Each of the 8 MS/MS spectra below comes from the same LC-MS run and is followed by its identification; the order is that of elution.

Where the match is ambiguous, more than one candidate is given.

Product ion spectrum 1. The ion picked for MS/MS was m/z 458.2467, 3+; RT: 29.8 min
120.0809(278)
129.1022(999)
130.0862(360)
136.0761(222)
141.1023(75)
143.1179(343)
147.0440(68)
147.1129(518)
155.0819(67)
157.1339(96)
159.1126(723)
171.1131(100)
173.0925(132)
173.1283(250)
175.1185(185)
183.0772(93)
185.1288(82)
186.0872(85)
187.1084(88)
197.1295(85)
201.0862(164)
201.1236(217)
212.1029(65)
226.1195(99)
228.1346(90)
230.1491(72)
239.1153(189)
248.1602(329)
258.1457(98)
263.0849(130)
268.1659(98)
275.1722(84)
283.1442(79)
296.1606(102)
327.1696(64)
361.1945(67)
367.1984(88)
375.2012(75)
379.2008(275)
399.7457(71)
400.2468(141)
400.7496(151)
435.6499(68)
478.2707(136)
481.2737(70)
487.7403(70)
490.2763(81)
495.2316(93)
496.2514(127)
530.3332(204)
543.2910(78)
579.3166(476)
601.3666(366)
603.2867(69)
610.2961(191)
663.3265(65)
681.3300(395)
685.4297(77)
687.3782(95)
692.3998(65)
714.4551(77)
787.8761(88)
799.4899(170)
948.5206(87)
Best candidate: SVTHANALTVMTK 99%
Annotated peaks: y1 +K = 147.11; y2 +T = 248.16; y3 +M = 379.20; y4 +V = 478.27; y5 +T = 579.32; y6 +L = 692.40; y9 +ANA = 948.52; y10++ +H = 543.29; b2 +SV = 187.11; b5 +THA = 496.25; b6 +N = 610.30; b7 +A = 681.33; y1-H2O = 129.10; y1-NH3 = 130.09; y2-H2O = 230.15; y3-H2O = 361.19; b7-H2O = 663.33; a2 = 159.11

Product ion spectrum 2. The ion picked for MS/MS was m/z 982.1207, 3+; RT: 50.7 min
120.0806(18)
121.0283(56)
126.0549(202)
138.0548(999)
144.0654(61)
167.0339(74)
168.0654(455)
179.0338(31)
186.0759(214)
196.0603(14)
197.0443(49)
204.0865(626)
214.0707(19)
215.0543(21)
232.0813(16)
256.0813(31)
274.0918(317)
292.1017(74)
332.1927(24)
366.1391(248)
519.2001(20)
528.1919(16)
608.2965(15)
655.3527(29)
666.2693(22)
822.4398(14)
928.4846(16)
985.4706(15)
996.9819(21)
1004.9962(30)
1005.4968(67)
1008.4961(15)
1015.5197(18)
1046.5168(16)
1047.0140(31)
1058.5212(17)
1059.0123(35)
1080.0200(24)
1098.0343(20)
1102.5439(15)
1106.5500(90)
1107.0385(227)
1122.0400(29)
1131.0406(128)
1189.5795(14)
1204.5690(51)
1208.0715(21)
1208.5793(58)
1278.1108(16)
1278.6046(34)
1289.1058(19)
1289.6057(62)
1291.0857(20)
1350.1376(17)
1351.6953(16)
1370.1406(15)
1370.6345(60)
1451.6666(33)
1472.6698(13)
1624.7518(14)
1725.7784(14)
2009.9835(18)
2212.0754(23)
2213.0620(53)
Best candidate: GGMGSFFPSLTHTSSSSSSSSSSVSHVGGAK 90%
Annotated peaks: y4 = 332.19; y7 +SHV = 655.35; y10 +SSV = 928.48; y11 +S = 1015.52; y12 +S = 1102.54; y13 +S = 1189.58; y18 = 1624.75; y19 +T = 1725.78; y24++ = 1131.04; y25++ +F = 1204.57; y26++ +F = 1278.11; y28++ +GS = 1350.14; y24-H2O++ = 1122.04; b6-H2O = 519.20; b7-H2O = 666.27; p++ = 1472.67; imm F = 120.08; y26++ iso1 = 1278.60

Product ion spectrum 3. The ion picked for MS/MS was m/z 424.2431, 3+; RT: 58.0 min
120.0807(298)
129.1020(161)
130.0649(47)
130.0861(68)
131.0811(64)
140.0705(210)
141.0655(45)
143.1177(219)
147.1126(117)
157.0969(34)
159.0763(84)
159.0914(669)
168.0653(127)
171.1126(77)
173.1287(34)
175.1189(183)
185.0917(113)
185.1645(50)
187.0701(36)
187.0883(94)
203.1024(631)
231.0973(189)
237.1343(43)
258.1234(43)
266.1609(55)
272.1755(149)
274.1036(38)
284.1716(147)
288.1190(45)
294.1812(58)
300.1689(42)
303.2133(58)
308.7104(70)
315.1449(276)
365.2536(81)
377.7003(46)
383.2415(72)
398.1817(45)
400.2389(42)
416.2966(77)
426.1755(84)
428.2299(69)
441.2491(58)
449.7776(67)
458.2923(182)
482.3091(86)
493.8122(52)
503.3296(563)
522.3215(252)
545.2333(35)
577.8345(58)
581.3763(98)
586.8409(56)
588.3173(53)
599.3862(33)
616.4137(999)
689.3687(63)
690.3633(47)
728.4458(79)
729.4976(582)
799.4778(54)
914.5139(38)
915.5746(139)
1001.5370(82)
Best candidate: VGLSDAFVVVHK 99%
Annotated peaks: y1 +K = 147.11; y2 +H = 284.17; y3 +V = 383.24; y4 +V = 482.31; y5 +V = 581.38; y6 +F = 728.45; y7 +A = 799.48; y7++ = 400.24; y8 +D = 914.51; y9 +S = 1001.54; b2 +VG = 157.10; y1-NH3 = 130.09; y2-H2O = 266.16; a2 = 129.10; imm F = 120.08

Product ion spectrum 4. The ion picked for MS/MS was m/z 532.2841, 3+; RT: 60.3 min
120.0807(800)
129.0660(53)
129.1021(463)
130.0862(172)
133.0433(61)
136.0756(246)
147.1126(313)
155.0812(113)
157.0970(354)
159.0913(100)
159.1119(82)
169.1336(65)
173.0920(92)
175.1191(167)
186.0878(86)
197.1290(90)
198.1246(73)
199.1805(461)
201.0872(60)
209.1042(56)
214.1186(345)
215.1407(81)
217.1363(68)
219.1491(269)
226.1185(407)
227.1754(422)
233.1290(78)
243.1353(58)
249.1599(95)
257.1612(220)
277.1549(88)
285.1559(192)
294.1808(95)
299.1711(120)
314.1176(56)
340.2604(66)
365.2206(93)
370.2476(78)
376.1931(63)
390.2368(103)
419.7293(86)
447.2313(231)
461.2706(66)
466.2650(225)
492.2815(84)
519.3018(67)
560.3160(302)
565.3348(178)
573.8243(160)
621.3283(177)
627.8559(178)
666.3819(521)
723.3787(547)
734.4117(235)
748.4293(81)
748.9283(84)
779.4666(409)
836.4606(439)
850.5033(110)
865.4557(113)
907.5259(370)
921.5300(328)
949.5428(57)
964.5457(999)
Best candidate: VFSDPQPHIQWLK 90%
Annotated peaks: y1 +K = 147.11; y7 = 921.53; y7++ = 461.27; y9++ +PQ = 573.82; y1-H2O = 129.10; y1-NH3 = 130.09; a2 = 219.15; imm F = 120.08; imm W = 159.09
Probably mixed in: VGGALTVTAFK (2+, m/z 532.31): b2 = 157.10; b3 = 214.12; b4 = 285.16; y2 = 294.18; y3 = 365.22; y4 = 466.27; y5 = 565.33; y6 = 666.38; y7 = 779.47; y8 = 850.50; y9 = 907.53; y10 = 964.55

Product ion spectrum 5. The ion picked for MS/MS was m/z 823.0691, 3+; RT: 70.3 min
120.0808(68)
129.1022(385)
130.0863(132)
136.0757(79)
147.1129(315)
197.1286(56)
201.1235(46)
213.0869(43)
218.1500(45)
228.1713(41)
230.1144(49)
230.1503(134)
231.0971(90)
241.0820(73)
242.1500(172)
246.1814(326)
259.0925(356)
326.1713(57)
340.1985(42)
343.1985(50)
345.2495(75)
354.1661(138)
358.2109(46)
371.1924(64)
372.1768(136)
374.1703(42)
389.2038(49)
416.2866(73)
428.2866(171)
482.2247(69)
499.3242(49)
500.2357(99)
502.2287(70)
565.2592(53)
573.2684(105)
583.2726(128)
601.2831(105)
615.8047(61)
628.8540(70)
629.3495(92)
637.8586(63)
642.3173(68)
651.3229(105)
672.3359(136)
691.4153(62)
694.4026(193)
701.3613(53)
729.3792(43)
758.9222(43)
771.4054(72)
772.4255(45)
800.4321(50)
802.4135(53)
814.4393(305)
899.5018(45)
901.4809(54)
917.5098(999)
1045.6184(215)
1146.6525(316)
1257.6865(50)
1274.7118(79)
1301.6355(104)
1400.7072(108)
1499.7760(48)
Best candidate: YSNSLPVVSNASC(cam)TTNC(cam)LAPLAK 90%
Annotated peaks: y1 +K = 147.11; y2 +A = 218.15; y4 +PL = 428.29; y5 +A = 499.32; b5 = 565.26; y1-H2O = 129.10; y1-NH3 = 130.09; y2-NH3 = 201.12; y11-H2O++ = 615.80; imm Y = 136.08

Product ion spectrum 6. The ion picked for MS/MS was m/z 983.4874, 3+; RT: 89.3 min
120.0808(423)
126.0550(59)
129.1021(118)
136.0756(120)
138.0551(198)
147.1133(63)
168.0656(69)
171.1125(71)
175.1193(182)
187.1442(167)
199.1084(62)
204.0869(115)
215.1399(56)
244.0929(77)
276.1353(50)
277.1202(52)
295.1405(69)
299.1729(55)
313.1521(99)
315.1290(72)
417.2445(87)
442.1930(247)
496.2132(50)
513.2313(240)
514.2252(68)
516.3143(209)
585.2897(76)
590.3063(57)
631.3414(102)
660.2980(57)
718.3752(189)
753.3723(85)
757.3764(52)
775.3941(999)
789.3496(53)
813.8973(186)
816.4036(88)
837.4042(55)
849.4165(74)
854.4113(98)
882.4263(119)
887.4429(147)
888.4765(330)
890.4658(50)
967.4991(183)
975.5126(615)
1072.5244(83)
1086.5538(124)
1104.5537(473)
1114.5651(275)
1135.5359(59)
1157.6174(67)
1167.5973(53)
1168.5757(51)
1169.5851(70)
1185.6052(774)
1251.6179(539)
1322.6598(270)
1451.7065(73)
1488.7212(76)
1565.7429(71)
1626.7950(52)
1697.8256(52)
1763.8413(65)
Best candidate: LGQPGHYTLFAPTNEAFESLGSDVLER 99%
Annotated peaks: y1 +R = 175.12; y3 +LE = 417.24; y4 +V = 516.31; y5 +D = 631.34; y6 +S = 718.38; y7 +G = 775.39; y8 +L = 888.48; y9 +S = 975.51; y10 +E = 1104.55; y11 +F = 1251.62; y12 +A = 1322.66; y13 +E = 1451.71; y14 +N = 1565.74; y16 +PT = 1763.84; y16++ = 882.43; b2 +LG = 171.11; b3 +Q = 299.17; b6 +PGH = 590.31; b7 +Y = 753.37; b8 +T = 854.41; b9 +L = 967.50; b10 +F = 1114.57; b11 +A = 1185.61; b15 = 1626.80; b15++ = 813.90; b16 +A = 1697.83; b16++ = 849.42; y7-H2O = 757.38; y10-H2O = 1086.55; b11-H2O = 1167.60; b11-NH3 = 1168.58; a11 = 1157.62; internal TL-CO = 187.14; internal PT = 199.11; internal TL = 215.14; internal NE = 244.09; internal FE = 277.12; internal PTN-H2O = 295.14; internal PTN = 313.15; internal NEA = 315.13; internal PTNE = 442.19; internal PTNEA = 513.23; internal PTNEAF = 660.30; imm F = 120.08; imm Y = 136.08; b11-NH3 iso1 = 1169.59

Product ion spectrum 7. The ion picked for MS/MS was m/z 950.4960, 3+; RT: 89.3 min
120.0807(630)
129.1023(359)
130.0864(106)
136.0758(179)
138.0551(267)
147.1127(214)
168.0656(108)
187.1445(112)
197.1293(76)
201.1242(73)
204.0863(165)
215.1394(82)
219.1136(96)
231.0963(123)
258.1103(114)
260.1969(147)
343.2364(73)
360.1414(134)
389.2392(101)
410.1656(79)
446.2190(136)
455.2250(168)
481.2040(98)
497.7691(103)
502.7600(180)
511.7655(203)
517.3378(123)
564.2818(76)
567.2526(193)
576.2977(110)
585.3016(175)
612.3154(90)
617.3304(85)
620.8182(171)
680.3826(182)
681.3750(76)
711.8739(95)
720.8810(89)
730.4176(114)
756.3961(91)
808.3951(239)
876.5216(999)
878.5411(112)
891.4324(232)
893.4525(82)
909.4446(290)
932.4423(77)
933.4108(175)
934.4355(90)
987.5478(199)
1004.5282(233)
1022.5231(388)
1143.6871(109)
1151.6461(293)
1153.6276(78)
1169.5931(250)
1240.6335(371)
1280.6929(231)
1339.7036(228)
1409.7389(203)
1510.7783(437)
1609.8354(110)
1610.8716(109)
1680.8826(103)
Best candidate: LSDHNIQTIFAVTEEFQPVYKELK 99%
Annotated peaks: y1 +K = 147.11; y2 +L = 260.20; y3 +E = 389.24; y4 +K = 517.34; y7 +PVY = 876.52; y9 +FQ = 1151.65; y10 +E = 1280.69; y11 +E = 1409.74; y12 +T = 1510.78; y13 +V = 1609.84; y14 +A = 1680.88; b2 +LS = 201.12; b5 +DHN = 567.25; b7 +IQ = 808.40; b8 +T = 909.44; b8++ = 455.23; b9 +I = 1022.52; b9++ = 511.77; b10 +F = 1169.59; b10++ = 585.30; b11 +A = 1240.63; b11++ = 620.82; b12 +V = 1339.70; b13++ +T = 720.88; y1-H2O = 129.10; y1-NH3 = 130.09; y8-NH3 = 987.55; b8-H2O = 891.43; b8-H2O++ = 446.22; b9-H2O = 1004.53; b9-H2O++ = 502.76; b10-H2O++ = 576.30; b13-H2O++ = 711.87; internal TI-CO = 187.14; internal PV = 197.13; internal TI = 215.14; internal FA = 219.11; internal TE = 231.10; internal TEE = 360.14; internal PVYKE = 617.33; internal PVYKEL = 730.42; imm F = 120.08; imm Y = 136.08

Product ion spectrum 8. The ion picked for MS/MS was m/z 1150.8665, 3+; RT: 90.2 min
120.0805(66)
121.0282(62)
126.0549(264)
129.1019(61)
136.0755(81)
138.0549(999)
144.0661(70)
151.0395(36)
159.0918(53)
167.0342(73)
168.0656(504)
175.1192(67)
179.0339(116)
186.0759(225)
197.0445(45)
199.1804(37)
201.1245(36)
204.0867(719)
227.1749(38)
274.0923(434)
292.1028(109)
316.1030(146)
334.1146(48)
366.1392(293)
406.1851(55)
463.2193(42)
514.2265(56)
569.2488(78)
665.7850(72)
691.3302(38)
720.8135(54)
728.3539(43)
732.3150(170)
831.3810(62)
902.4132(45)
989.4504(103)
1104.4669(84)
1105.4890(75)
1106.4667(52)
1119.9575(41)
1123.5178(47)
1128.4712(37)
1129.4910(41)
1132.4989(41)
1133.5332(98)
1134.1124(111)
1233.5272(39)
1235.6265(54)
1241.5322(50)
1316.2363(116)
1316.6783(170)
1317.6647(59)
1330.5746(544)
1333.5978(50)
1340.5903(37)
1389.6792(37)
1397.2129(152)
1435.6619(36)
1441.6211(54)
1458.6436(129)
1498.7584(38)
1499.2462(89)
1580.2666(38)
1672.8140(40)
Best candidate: FSIDLDSSSNTVTLNGQNVQPEDSAVYYC(cam)AR 90%
Annotated peaks: y1 +R = 175.12; y3 +C(cam)A = 406.19; y4 +Y = 569.25; y5 +Y = 732.32; y6 +V = 831.38; y7 +A = 902.41; y8 +S = 989.45; y9 +D = 1104.47; y10 +E = 1233.53; y11 +P = 1330.57; y11++ = 665.79; y12 +Q = 1458.64; b4 = 463.22; b6 +LD = 691.33; y12-NH3 = 1441.62; y12-H2O++ = 720.81; y20-H2O++ = 1133.53; imm F = 120.08; imm Y = 136.08

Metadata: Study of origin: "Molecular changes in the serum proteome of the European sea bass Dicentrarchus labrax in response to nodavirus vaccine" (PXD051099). The origin of the sample is Dicentrarchus labrax. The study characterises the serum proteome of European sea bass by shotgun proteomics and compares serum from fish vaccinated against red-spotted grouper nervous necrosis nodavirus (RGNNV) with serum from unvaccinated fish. Sample conditions: material: blood serum. Protease for the digest: trypsin. Analysis was carried out on Orbitrap Exploris 480.